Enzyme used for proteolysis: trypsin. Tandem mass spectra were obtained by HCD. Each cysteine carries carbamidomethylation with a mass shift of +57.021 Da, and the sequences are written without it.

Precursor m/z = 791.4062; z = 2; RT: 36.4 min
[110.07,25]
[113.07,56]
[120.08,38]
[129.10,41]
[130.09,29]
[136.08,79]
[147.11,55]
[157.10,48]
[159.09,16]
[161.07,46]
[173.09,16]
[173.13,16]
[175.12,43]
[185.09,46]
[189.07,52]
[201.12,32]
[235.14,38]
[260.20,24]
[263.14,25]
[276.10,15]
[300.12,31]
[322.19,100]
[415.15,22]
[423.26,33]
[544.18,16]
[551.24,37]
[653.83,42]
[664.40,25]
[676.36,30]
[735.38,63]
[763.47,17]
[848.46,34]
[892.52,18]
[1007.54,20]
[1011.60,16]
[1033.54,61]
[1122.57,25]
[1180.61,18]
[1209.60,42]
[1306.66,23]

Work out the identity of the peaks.
175.12: y1, 322.19: y2, 735.38: y7, 848.46: y8, 1033.54: y10, 1180.61: y11, 201.12: b2, 173.13: a2, 120.08: F immonium

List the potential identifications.
ISSNFGQIAIGGDFR
Est. probability: 99%
Likely interfering peptide: GMSPSDDEVLQYIK, 2+, precursor 791.38. Ions: 147.11: y1, 189.07: b2, 260.20: y2, 276.10: b3, 423.26: y3, 763.47: y6, 892.52: y7, 1007.54: y8, 1122.57: y9, 1209.60: y10